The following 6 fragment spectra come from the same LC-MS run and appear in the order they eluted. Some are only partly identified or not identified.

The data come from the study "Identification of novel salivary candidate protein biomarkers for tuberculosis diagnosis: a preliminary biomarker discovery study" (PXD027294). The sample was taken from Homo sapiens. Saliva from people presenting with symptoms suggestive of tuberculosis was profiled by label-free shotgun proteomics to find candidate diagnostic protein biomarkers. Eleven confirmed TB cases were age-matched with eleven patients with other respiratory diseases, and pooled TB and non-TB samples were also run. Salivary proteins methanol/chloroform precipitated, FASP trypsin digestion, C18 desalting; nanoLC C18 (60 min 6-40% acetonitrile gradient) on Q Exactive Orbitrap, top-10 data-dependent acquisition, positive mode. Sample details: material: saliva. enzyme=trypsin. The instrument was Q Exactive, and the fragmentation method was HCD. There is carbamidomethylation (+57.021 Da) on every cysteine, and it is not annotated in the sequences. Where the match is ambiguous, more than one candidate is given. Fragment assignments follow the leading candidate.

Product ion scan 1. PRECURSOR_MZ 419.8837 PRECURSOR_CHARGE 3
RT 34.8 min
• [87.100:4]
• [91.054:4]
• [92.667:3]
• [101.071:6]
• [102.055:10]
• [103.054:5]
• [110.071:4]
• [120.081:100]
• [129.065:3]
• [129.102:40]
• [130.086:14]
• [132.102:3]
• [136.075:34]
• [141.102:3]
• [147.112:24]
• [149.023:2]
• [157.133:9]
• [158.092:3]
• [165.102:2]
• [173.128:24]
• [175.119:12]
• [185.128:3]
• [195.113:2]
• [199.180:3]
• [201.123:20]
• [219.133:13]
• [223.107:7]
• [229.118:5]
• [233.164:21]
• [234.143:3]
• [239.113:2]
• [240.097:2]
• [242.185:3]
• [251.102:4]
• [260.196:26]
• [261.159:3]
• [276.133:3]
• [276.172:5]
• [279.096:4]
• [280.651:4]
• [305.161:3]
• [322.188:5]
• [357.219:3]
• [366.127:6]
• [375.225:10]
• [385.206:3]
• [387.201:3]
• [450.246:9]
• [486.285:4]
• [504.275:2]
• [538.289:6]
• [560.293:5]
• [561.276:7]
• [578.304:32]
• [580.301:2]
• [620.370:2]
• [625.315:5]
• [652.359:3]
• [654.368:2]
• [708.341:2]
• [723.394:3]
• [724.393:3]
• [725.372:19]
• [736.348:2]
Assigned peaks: 147.112 y1, 260.196 y2, 375.225 y3, 538.289 y4, 625.315 y5, 276.172 b2, 504.275 b4, 129.102 y1-18, 130.086 y1-17, 242.185 y2-18, 357.219 y3-18, 736.348 y6-18, 366.127 internal SYD, 102.055 immonium E, 120.081 immonium F, 136.075 immonium Y
Potential peptides:
1. FKVEESYDLK, firm, 98%
Bonds covered: 7 of 9
Residues whose order the peaks leave open: F1-K2, V3-E4

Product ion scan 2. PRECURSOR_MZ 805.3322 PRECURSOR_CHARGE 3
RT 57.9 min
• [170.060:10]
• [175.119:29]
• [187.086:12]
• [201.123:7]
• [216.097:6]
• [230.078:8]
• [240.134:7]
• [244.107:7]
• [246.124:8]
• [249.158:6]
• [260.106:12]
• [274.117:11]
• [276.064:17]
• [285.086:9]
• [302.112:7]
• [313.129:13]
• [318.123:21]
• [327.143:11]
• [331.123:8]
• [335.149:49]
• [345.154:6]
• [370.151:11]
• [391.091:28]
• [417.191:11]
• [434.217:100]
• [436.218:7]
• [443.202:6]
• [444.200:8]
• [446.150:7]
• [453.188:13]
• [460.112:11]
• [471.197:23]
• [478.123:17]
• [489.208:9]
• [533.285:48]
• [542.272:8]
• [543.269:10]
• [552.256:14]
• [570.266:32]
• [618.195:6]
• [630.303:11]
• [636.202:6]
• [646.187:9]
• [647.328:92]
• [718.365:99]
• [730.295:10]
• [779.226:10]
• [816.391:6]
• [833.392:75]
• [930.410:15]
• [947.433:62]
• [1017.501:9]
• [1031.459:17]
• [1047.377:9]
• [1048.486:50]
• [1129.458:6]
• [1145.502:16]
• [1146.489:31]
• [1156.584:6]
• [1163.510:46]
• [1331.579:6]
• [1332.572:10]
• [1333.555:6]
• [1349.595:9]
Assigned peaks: 175.119 y1, 335.149 y2, 434.217 y3, 533.285 y4, 647.328 y5, 718.365 y6, 833.392 y7, 947.433 y8, 1048.486 y9, 1163.510 y10, 1349.595 y11, 489.208 b5, 318.123 y2-17, 417.191 y3-17, 630.303 y5-17, 930.410 y8-17, 1031.459 y9-17, 1145.502 y10-18, 1146.489 y10-17, 1331.579 y11-18, 1332.572 y11-17, 313.129 b3-18, 370.151 b4-18, 471.197 b5-18, 570.266 b6-18, 730.295 b7-18, 1047.377 b10-18, 201.123 internal TV, 216.097 internal TN, 230.078 internal ND, 244.107 internal WG, 246.124 internal SW-28, 260.106 internal VC, 274.117 internal SW, 276.064 internal CD, 302.112 internal WD, 327.143 internal WGT-18, 331.123 internal DTN, 345.154 internal WGT, 391.091 internal CDD, 446.150 internal DTND, 478.123 internal CDDS
Potential peptides:
1. GSWGTVCDDSWDTNDANVVCR, firm, 99%
Bonds covered: 12 of 20
Residues whose order the peaks leave open: G1-T5, V6-S10

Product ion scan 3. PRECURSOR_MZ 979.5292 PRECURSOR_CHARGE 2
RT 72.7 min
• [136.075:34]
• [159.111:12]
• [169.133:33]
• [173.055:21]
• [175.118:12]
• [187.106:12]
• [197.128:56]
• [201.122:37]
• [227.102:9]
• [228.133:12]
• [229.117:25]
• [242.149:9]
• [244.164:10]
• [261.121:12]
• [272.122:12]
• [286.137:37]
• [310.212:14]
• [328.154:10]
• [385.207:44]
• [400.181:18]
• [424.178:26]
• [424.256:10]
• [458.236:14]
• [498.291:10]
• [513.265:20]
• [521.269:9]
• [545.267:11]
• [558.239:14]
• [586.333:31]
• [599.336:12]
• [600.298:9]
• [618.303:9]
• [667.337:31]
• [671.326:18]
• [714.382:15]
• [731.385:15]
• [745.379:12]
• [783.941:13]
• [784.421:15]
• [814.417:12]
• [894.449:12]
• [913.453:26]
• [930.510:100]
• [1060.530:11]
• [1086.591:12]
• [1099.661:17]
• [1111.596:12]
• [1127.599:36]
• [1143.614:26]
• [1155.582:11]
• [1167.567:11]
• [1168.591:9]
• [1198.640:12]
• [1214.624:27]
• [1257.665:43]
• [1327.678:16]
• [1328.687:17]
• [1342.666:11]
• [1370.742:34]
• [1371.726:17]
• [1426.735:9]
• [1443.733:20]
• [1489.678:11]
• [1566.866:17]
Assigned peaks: 930.510 y8, 1086.591 y10, 1143.614 y11, 1257.665 y12, 1370.742 y13, 1566.866 y15, 783.941 y15^2, 229.117 b2, 586.333 y5-17, 201.122 a2, 310.212 internal PVI, 424.256 internal PVIN, 558.239 internal PETTE, 671.326 internal PETTEL, 136.075 immonium Y
Potential peptides:
1. DLYPVINGGVPETTELLK, good, 90%
Bonds covered: 7 of 17
Residues whose order the peaks leave open: D1-L2, P4-V5, G9-V10, P11-K18

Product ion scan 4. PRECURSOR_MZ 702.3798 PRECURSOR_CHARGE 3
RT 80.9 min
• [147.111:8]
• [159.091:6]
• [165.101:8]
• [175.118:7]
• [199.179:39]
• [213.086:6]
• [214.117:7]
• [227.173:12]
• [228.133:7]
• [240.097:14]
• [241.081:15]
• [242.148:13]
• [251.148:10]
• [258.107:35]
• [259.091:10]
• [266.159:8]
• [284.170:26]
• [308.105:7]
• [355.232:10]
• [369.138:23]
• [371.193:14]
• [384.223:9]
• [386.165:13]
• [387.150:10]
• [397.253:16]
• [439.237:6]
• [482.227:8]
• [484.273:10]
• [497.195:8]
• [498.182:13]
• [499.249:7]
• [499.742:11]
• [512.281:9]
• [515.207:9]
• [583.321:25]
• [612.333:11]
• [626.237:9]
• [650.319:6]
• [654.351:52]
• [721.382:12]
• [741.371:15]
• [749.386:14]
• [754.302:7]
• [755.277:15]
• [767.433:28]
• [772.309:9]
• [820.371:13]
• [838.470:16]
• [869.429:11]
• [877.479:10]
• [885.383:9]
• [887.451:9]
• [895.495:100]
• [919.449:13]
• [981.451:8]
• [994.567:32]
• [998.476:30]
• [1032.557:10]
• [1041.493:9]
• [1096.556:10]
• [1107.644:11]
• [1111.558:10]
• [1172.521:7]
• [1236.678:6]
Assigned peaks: 147.111 y1, 284.170 y2, 397.253 y3, 512.281 y4, 583.321 y5, 654.351 y6, 767.433 y7, 384.223 y7^2, 838.470 y8, 895.495 y9, 994.567 y10, 1107.644 y11, 1236.678 y12, 227.173 b2, 355.232 b3, 484.273 b4, 612.333 b5, 741.371 b6, 869.429 b7, 998.476 b8, 1111.558 b9, 266.159 y2-18, 877.479 y9-18, 981.451 b8-17, 199.179 a2, 228.133 internal VGA, 240.097 internal QE-18, 242.148 internal IQ, 251.148 internal LH, 258.107 internal QE, 369.138 internal EQE-18, 371.193 internal IQE, 386.165 internal QEQ, 387.150 internal EQE, 499.249 internal IQEQ, 515.207 internal QEQE
Potential peptides:
1. LIQEQEQELVGALAADLHK, firm, 99%
Bonds covered: 17 of 18
Residues whose order the peaks leave open: none

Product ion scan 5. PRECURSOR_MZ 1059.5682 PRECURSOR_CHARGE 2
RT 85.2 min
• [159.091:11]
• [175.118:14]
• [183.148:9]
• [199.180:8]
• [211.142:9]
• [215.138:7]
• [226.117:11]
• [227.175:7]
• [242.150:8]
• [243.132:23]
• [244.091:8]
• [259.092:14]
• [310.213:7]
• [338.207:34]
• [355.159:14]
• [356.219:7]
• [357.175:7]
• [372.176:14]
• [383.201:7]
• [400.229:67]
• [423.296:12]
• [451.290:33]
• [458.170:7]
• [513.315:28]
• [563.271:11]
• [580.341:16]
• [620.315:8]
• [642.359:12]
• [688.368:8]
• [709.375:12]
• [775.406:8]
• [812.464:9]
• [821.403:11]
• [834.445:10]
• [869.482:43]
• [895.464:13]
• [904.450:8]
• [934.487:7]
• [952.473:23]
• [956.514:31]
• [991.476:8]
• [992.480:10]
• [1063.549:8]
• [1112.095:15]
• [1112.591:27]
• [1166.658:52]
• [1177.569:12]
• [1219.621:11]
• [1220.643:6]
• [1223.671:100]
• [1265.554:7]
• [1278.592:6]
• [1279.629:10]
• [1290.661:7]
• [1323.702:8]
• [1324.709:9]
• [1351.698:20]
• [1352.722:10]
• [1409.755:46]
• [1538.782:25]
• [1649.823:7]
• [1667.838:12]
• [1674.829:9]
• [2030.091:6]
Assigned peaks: 175.118 y1, 400.229 y3, 513.315 y4, 642.359 y5, 812.464 y7, 869.482 y8, 956.514 y9, 1166.658 y11, 1223.671 y12, 1409.755 y13, 1538.782 y14, 1667.838 y15, 338.207 b3, 451.290 b4, 580.341 b5, 709.375 b6, 895.464 b7, 952.473 b8, 383.201 y3-17, 1649.823 y15-18, 310.213 a3, 423.296 a4, 183.148 internal PL-28, 199.180 internal LL-28, 211.142 internal PL, 215.138 internal LE-28, 226.117 internal PQ, 227.175 internal LL, 243.132 internal LE, 259.092 internal EE, 356.219 internal LLE, 357.175 internal GGLE, 372.176 internal LEE, 159.091 immonium W
Potential peptides:
1. (-17.03)-QLLLEEWGPLSGGLELPQR, firm, 99%
Bonds covered: 13 of 18
Residues whose order the peaks leave open: Q1-L3, P9-L10, G13-L14, P17-Q18

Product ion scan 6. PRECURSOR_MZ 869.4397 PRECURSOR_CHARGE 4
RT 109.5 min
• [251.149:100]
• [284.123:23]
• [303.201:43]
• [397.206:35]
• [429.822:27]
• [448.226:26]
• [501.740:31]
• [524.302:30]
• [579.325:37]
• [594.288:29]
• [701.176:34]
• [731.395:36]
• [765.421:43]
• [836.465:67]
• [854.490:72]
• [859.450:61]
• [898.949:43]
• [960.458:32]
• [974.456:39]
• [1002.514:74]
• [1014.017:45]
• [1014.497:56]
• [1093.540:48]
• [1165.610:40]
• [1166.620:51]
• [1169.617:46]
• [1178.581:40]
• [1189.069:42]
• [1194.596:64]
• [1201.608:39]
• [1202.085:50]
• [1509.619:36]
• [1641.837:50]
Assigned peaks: nothing assigned
Potential peptides: unidentified